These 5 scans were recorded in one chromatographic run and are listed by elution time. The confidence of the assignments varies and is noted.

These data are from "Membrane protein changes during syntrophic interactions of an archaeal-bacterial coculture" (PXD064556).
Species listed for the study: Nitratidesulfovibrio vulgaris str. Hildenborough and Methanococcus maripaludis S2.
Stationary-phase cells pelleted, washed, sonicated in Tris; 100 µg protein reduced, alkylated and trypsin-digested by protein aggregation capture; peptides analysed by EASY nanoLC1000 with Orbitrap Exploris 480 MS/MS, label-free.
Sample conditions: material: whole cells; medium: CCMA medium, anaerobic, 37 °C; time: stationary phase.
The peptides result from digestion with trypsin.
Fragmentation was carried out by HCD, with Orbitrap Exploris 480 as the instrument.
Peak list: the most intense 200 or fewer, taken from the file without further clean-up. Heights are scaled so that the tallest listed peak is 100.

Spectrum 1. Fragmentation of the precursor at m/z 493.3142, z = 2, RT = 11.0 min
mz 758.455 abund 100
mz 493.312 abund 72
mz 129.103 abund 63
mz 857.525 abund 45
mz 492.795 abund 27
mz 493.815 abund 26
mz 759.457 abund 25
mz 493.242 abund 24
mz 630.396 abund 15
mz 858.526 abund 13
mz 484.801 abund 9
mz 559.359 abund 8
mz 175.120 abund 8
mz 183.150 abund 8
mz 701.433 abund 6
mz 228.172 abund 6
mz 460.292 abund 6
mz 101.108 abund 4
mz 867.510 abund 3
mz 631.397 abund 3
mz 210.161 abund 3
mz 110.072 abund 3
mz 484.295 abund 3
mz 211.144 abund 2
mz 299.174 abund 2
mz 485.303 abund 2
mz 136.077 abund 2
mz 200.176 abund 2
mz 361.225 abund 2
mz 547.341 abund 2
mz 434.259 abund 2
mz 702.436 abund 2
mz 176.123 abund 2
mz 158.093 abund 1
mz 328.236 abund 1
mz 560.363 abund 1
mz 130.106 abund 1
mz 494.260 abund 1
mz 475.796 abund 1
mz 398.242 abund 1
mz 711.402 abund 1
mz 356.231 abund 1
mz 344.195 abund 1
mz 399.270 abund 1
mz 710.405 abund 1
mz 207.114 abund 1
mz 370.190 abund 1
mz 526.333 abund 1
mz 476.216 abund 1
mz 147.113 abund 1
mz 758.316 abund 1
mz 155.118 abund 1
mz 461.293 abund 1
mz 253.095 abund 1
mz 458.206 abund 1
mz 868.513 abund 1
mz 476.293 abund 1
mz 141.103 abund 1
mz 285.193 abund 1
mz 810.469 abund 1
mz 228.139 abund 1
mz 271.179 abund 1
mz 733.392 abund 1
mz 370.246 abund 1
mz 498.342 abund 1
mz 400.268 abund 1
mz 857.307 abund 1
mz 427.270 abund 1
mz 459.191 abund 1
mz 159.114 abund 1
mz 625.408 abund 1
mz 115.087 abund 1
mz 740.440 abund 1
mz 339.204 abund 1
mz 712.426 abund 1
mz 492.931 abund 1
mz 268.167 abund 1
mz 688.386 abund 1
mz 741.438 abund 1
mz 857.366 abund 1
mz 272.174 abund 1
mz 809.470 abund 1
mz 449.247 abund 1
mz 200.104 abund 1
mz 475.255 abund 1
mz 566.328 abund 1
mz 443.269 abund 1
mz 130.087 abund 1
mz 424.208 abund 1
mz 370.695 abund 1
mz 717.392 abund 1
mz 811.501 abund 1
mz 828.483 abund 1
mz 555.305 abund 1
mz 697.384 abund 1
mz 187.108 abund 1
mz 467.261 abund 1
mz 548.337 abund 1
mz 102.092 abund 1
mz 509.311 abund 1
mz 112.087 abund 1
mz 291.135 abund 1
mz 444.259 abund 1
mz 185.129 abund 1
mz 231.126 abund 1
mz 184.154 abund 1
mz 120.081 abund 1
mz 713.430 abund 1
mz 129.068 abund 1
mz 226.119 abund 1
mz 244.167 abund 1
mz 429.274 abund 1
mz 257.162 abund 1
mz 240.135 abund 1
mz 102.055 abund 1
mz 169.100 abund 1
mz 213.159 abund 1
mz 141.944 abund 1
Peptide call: KVGAAVVSVR 0.99
Fragment annotation:
175.120	y(1)
361.225	y(3)
460.292	y(4)
559.359	y(5)
630.396	y(6)
701.433	y(7)
758.455	y(8)
857.525	y(9)
228.172	b(2)
285.193	b(3)
356.231	b(4)
427.270	b(5)
526.333	b(6)
625.408	b(7)
811.501	b(9)
158.093	y(1)-NH3
257.162	y(2)-NH3
344.195	y(3)-NH3
271.179	y(5)-H2O 2+
740.440	y(8)-H2O
210.161	b(2)-H2O
211.144	b(2)-NH3
268.167	b(3)-NH3
339.204	b(4)-NH3
509.311	b(6)-NH3
101.108	a(1)
200.176	a(2)
328.236	a(4)
399.270	a(5)
498.342	a(6)
484.801	prec-NH3 2+
493.312	prec 2+
159.114	VS-CO internal
169.100	VS-H2O internal
187.108	VS internal
200.104	GAA internal
299.174	VGAA internal
112.087	Imm-R-NH3
176.123	y(1) iso1
461.293	y(4) iso1
485.303	prec-NH3 2+ iso1
493.815	prec 2+ iso1
560.363	y(5) iso1
631.397	y(6) iso1
702.436	y(7) iso1
741.438	y(8)-H2O iso1
759.457	y(8) iso1
858.526	y(9) iso1

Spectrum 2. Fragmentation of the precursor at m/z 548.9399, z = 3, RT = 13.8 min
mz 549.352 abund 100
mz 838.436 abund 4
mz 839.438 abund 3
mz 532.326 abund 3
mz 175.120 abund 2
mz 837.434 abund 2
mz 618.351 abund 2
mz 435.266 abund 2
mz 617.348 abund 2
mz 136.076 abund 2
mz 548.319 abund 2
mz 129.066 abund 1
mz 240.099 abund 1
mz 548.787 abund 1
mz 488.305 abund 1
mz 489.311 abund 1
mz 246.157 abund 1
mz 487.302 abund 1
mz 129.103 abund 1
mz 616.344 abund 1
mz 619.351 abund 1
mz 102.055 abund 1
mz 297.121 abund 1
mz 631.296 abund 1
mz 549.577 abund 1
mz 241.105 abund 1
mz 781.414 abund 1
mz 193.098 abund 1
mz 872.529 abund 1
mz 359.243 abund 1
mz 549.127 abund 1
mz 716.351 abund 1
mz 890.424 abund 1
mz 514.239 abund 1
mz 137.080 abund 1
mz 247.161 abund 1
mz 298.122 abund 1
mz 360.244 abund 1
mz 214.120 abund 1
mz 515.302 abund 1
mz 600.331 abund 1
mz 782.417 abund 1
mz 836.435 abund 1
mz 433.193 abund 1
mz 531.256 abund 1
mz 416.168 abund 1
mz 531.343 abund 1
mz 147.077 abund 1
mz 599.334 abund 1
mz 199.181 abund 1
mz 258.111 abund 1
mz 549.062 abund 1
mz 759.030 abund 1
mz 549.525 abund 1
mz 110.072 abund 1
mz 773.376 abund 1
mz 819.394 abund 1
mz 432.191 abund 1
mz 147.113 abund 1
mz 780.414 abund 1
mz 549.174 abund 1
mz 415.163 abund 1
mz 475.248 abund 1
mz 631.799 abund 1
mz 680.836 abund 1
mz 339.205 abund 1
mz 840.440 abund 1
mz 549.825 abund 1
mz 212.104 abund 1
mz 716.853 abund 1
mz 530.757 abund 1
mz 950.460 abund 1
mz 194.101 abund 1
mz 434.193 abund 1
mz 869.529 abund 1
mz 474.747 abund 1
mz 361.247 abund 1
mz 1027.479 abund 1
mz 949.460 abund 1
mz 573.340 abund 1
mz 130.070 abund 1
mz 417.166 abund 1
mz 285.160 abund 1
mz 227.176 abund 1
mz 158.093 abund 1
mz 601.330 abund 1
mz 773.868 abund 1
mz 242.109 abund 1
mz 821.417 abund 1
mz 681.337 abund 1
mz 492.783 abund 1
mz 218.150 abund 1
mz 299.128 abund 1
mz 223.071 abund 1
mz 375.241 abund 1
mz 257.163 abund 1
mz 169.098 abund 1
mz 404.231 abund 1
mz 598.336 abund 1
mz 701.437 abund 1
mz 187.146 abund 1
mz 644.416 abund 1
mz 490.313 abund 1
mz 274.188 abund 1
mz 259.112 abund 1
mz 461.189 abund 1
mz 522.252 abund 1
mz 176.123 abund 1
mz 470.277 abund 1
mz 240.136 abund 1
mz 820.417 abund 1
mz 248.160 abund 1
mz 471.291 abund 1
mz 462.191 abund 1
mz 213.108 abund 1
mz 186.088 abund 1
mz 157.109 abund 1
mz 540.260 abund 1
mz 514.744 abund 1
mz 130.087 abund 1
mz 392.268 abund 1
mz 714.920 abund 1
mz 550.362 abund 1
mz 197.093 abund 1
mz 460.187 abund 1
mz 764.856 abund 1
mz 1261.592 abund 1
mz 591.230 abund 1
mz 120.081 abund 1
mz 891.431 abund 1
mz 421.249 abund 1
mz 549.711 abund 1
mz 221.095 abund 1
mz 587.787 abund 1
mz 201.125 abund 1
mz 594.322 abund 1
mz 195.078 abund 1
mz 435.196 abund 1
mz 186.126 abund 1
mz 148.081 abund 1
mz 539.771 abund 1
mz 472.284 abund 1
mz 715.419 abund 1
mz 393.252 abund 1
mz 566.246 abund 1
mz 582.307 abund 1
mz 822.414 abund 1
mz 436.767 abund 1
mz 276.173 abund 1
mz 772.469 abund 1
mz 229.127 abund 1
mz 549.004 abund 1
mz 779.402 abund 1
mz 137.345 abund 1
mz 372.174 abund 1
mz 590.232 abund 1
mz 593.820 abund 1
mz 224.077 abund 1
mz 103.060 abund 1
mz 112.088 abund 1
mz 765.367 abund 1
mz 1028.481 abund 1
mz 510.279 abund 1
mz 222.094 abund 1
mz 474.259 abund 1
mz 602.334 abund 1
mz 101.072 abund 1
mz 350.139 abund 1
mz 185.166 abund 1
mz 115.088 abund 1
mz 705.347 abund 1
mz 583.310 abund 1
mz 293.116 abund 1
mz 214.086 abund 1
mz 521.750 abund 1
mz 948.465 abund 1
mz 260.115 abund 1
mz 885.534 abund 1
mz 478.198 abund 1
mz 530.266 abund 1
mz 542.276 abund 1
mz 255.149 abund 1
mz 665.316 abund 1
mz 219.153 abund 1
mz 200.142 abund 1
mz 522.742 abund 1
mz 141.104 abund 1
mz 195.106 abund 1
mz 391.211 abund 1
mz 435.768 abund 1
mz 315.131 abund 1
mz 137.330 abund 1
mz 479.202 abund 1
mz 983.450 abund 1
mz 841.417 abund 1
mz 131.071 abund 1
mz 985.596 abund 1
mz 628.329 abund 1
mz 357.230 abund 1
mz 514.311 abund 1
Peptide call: VNAVSFHANGEETAAK 0.90
Fragment annotation:
147.113	y(1)
218.150	y(2)
705.347	y(7)
819.394	y(8)
890.424	y(9)
1027.479	y(10)
514.239	y(10) 2+
587.787	y(11) 2+
1261.592	y(12)
631.296	y(12) 2+
680.836	y(13) 2+
716.351	y(14) 2+
773.376	y(15) 2+
214.120	b(2)
285.160	b(3)
129.103	y(1)-H2O
130.087	y(1)-NH3
200.142	y(2)-H2O
201.125	y(2)-NH3
764.856	y(15)-NH3 2+
197.093	b(2)-NH3
186.126	a(2)
257.163	a(3)
102.055	Imm-E
110.072	Imm-H
120.081	Imm-F
103.060	Imm-E iso1
514.744	y(10) 2+ iso1
631.799	y(12) 2+ iso1
681.337	y(13) 2+ iso1
716.853	y(14) 2+ iso1
891.431	y(9) iso1
1028.481	y(10) iso1

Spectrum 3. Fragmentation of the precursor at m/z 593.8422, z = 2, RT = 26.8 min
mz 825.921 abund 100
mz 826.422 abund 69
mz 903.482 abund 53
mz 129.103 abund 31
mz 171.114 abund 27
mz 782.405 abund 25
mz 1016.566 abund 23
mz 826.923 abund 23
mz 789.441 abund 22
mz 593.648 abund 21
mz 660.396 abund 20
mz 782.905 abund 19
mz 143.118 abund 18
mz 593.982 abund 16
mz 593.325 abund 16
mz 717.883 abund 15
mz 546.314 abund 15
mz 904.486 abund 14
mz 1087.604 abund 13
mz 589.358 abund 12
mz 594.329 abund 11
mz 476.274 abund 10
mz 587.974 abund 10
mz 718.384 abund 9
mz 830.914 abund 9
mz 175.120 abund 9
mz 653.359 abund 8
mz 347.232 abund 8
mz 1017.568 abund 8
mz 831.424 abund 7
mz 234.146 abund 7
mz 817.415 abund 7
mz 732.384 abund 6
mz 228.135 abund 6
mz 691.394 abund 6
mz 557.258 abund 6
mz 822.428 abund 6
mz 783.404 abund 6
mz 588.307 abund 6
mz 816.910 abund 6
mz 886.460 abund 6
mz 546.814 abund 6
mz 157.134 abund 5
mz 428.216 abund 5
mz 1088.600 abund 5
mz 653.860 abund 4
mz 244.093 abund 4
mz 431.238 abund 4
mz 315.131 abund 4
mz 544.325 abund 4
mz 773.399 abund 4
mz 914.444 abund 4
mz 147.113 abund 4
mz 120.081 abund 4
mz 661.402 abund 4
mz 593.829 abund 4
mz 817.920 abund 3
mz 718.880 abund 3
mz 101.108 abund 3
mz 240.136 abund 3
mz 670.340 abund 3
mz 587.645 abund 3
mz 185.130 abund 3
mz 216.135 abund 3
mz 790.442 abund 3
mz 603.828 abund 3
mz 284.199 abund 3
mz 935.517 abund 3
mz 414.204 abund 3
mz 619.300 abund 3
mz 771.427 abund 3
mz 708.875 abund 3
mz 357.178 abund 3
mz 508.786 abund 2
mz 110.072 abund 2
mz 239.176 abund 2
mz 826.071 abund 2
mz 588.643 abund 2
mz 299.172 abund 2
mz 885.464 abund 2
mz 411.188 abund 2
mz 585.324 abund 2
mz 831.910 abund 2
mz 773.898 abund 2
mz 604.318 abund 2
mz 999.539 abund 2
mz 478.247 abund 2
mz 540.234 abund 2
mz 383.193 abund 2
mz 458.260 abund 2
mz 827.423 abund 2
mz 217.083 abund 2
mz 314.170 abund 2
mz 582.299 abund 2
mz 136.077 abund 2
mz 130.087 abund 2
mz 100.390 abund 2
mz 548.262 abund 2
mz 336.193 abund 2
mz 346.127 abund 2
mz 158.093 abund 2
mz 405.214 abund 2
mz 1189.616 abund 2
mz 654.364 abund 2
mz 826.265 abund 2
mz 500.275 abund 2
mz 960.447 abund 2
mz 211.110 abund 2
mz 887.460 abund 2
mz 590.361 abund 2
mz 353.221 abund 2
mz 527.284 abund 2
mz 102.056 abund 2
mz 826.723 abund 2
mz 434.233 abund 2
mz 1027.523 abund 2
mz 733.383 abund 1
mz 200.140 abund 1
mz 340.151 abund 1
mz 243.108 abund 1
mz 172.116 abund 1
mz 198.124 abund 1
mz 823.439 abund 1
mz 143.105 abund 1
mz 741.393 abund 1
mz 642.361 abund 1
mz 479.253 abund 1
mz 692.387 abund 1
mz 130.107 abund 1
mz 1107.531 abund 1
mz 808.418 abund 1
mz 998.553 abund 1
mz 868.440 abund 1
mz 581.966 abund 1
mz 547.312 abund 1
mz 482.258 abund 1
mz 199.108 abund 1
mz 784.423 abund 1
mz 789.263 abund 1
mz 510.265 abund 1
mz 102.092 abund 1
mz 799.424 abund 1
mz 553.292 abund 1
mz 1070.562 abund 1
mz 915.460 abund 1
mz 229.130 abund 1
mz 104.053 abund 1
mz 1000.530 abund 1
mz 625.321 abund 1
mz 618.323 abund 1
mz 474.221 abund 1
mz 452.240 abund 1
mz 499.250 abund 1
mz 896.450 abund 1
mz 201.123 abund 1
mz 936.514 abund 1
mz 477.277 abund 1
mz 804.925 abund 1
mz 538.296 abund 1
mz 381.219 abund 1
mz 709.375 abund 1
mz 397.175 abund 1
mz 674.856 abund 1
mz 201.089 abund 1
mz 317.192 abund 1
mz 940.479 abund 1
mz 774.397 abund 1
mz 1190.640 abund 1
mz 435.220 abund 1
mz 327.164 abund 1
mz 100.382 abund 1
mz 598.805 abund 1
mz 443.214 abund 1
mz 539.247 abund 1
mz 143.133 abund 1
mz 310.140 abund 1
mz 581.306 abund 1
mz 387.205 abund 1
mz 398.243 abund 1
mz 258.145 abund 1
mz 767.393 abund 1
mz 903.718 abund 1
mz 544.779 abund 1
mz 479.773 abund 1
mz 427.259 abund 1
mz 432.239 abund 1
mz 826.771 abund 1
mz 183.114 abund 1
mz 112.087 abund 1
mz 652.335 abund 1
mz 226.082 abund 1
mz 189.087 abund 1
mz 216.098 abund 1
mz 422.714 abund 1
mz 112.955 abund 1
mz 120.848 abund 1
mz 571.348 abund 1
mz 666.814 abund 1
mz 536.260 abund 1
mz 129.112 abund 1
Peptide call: VAINEALELSK 0.99
Fragment annotation:
147.113	y(1)
234.146	y(2)
347.232	y(3)
476.274	y(4)
589.358	y(5)
660.396	y(6)
789.441	y(7)
903.482	y(8)
452.240	y(8) 2+
1016.566	y(9)
508.786	y(9) 2+
1087.604	y(10)
171.114	b(2)
284.199	b(3)
398.243	b(4)
527.284	b(5)
129.103	y(1)-H2O
130.087	y(1)-NH3
216.135	y(2)-H2O
458.260	y(4)-H2O
571.348	y(5)-H2O
771.427	y(7)-H2O
885.464	y(8)-H2O
886.460	y(8)-NH3
998.553	y(9)-H2O
999.539	y(9)-NH3
500.275	y(9)-NH3 2+
381.219	b(4)-NH3
935.517	b(9)-H2O
143.118	a(2)
585.324	prec-NH3 2+
299.172	AIN internal
314.170	EAL internal
315.131	NEA internal
357.178	INE internal
427.259	ALEL internal
428.216	AINE internal
443.214	EALE internal
101.108	Imm-K
102.056	Imm-E
130.107	y(1)-H2O iso1
172.116	b(2) iso1
477.277	y(4) iso1
590.361	y(5) iso1
661.402	y(6) iso1
790.442	y(7) iso1
887.460	y(8)-NH3 iso1
904.486	y(8) iso1
936.514	b(9)-H2O iso1
1017.568	y(9) iso1
1088.600	y(10) iso1

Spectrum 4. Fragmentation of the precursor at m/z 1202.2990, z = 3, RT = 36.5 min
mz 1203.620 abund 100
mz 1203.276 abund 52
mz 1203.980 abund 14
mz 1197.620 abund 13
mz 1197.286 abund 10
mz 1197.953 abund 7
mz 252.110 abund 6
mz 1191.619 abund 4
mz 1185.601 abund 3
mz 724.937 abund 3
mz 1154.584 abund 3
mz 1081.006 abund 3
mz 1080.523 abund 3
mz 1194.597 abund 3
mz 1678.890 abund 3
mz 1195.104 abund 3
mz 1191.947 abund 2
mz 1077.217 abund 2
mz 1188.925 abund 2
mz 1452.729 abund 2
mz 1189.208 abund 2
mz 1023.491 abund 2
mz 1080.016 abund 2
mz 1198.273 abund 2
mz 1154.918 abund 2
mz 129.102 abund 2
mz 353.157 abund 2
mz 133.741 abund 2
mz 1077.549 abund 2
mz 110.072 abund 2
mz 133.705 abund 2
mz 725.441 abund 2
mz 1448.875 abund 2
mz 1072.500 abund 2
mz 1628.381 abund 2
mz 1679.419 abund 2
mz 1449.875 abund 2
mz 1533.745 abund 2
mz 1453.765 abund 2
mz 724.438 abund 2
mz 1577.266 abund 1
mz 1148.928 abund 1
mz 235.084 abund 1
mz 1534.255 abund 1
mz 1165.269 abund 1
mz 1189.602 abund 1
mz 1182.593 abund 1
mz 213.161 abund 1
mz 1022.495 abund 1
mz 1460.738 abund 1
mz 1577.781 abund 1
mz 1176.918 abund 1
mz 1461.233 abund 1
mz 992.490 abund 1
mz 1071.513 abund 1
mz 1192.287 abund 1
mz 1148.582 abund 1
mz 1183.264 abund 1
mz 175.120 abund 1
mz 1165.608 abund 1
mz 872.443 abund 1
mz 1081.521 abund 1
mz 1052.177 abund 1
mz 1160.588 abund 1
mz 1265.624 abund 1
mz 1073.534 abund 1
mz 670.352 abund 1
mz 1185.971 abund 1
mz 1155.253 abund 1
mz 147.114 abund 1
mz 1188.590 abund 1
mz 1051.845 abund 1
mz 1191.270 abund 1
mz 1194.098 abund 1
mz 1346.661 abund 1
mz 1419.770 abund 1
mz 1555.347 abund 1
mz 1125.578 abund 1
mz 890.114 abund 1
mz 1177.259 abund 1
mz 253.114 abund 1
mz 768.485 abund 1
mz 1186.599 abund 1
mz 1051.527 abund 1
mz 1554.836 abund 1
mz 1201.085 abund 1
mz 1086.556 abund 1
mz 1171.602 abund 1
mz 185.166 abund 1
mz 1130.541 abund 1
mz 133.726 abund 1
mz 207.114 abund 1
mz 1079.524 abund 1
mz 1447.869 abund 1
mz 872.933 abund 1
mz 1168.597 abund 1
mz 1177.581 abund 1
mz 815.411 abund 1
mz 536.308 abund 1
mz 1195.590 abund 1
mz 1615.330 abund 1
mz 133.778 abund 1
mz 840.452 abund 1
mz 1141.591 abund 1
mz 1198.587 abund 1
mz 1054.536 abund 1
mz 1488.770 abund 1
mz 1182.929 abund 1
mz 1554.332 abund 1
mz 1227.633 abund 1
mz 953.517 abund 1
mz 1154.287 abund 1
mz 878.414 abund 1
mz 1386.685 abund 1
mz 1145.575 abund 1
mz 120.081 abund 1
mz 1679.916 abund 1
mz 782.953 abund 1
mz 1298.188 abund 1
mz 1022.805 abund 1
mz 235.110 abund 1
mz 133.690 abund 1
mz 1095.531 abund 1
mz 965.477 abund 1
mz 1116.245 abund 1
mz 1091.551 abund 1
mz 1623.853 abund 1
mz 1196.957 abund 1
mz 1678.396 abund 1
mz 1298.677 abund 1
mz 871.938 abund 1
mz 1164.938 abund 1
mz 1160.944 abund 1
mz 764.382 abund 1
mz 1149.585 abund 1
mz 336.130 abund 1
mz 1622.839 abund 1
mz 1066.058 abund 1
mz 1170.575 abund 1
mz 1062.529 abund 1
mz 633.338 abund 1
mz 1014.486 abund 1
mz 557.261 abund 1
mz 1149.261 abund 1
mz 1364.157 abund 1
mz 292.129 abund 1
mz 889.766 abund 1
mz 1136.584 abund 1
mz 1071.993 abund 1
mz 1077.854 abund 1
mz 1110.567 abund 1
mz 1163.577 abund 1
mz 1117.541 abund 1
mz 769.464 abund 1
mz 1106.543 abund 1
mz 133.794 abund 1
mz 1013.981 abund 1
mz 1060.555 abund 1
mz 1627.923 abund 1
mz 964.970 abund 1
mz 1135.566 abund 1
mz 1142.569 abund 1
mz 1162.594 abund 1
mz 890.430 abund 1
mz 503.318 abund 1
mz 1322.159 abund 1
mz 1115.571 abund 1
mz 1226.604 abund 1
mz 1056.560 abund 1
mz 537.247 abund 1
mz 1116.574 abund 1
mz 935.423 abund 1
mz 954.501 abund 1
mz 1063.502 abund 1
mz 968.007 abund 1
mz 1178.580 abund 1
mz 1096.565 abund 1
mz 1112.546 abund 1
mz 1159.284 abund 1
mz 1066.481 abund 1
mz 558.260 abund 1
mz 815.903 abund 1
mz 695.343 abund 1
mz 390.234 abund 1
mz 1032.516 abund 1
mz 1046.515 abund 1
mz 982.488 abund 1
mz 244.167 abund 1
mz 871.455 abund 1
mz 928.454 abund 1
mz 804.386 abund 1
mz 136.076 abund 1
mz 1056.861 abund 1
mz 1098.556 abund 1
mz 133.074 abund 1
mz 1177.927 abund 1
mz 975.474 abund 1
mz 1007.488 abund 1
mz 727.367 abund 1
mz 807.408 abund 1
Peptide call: NHTFGNVLERPFSEIWDDPNIELLHKLKDK 0.60 or another sequence or form 0.40
Fragment annotation:
147.114	y(1)
390.234	y(3)
503.318	y(4)
768.485	y(6)
1447.869	y(12)
724.438	y(12) 2+
252.110	b(2)
353.157	b(3)
1168.597	b(10)
1265.624	b(11)
633.338	b(11) 2+
871.455	b(15) 2+
1079.524	b(18) 2+
129.102	y(1)-H2O
235.084	b(2)-NH3
336.130	b(3)-NH3
110.072	Imm-H
120.081	Imm-F
253.114	b(2) iso1
1080.016	b(18) 2+ iso1
1080.523	b(18) 2+ iso2

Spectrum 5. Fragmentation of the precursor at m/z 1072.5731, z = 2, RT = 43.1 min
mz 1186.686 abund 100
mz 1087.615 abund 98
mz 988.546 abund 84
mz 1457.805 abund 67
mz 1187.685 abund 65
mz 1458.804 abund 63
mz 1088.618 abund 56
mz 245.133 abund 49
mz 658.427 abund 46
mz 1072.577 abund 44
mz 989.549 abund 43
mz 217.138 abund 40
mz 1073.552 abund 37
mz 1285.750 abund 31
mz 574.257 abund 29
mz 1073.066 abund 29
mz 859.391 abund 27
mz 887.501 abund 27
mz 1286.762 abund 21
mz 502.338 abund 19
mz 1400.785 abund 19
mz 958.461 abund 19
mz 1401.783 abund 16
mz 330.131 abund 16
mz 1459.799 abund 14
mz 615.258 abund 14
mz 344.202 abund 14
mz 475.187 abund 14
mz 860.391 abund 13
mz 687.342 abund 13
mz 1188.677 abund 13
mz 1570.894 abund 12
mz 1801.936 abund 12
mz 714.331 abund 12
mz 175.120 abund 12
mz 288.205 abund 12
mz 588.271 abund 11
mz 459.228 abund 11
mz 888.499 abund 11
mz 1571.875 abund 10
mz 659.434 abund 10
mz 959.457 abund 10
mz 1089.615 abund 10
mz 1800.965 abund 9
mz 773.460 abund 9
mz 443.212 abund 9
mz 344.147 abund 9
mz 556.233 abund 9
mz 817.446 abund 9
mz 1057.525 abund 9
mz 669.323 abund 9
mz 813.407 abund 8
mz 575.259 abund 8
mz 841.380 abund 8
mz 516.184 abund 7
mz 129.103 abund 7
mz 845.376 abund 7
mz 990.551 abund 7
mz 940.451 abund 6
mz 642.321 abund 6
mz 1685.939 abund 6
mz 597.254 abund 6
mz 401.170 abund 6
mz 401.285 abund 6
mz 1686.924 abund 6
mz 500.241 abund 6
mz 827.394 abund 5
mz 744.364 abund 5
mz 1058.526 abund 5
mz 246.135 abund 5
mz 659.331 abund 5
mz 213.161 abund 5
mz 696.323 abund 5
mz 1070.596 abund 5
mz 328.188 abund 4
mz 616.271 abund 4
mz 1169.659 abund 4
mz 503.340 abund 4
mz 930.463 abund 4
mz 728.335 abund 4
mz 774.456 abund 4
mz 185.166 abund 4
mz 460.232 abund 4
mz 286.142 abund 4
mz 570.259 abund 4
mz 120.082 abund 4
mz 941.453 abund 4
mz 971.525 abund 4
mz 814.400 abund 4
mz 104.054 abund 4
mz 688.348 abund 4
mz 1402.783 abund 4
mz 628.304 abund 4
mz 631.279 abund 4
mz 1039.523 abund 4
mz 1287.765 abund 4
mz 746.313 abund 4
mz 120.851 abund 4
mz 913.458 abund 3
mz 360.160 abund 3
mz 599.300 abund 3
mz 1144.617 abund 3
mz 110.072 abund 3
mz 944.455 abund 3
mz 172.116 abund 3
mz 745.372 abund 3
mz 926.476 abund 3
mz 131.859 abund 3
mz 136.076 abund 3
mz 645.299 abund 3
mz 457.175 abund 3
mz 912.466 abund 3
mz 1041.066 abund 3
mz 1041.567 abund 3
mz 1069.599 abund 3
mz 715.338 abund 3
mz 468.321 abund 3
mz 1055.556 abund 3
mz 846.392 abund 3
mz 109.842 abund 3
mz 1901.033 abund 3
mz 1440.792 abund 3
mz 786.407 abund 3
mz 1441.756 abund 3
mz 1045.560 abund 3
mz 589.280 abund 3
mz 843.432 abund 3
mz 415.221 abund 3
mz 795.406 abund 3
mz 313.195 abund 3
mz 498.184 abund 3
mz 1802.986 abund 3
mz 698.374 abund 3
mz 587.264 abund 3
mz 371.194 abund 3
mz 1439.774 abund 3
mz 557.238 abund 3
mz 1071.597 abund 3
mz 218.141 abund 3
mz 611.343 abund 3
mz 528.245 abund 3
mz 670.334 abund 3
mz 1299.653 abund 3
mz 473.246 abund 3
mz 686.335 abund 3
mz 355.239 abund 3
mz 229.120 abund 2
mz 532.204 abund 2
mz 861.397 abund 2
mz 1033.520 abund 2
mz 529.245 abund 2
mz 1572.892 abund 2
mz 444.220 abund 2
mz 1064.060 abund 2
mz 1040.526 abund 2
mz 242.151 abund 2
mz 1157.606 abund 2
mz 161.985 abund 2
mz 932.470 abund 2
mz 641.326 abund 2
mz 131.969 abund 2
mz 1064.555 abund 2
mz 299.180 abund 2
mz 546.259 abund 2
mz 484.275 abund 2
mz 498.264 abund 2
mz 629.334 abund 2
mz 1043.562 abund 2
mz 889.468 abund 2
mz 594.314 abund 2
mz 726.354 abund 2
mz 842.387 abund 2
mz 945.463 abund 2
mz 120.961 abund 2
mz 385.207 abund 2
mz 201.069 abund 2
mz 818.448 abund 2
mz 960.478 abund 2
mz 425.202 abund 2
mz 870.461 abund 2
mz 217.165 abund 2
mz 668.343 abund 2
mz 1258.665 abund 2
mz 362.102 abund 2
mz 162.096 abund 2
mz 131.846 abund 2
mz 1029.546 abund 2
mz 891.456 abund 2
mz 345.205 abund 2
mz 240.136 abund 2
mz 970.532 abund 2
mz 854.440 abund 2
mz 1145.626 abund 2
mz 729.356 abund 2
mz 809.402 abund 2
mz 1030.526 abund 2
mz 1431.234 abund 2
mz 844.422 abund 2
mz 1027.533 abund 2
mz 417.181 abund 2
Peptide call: MLVDDLGDVVVTNDGVTILR 0.99
Fragment annotation:
175.120	y(1)
288.205	y(2)
401.285	y(3)
502.338	y(4)
658.427	y(6)
773.460	y(7)
887.501	y(8)
988.546	y(9)
1087.615	y(10)
1186.686	y(11)
1285.750	y(12)
1400.785	y(13)
1457.805	y(14)
1570.894	y(15)
245.133	b(2)
344.202	b(3)
459.228	b(4)
574.257	b(5)
687.342	b(6)
744.364	b(7)
859.391	b(8)
958.461	b(9)
1057.525	b(10)
970.532	y(9)-H2O
971.525	y(9)-NH3
1069.599	y(10)-H2O
1070.596	y(10)-NH3
1169.659	y(11)-NH3
726.354	b(7)-H2O
841.380	b(8)-H2O
940.451	b(9)-H2O
1039.523	b(10)-H2O
217.138	a(2)
546.259	a(5)
930.463	a(9)
1064.060	prec-NH3 2+
1072.577	prec 2+
185.166	LV-CO internal
213.161	LV internal
229.120	DL internal
286.142	DLG internal
328.188	LVD internal
330.131	VDD internal
344.147	DDL internal
371.194	GDVV internal
385.207	LGDV internal
401.170	DDLG internal
104.054	Imm-M
218.141	a(2) iso1
246.135	b(2) iso1
345.205	b(3) iso1
460.232	b(4) iso1
503.340	y(4) iso1
575.259	b(5) iso1
659.434	y(6) iso1
688.348	b(6) iso1
745.372	b(7) iso1
774.456	y(7) iso1
842.387	b(8)-H2O iso1
860.391	b(8) iso1
861.397	b(8) iso2
888.499	y(8) iso1
941.453	b(9)-H2O iso1
959.457	b(9) iso1
989.549	y(9) iso1
990.551	y(9) iso2
1040.526	b(10)-H2O iso1
1058.526	b(10) iso1
1064.555	prec-NH3 2+ iso1
1071.597	y(10)-NH3 iso1
1088.618	y(10) iso1
1089.615	y(10) iso2
1187.685	y(11) iso1
1286.762	y(12) iso1
1287.765	y(12) iso2
1401.783	y(13) iso1
1402.783	y(13) iso2
1458.804	y(14) iso1
1459.799	y(14) iso2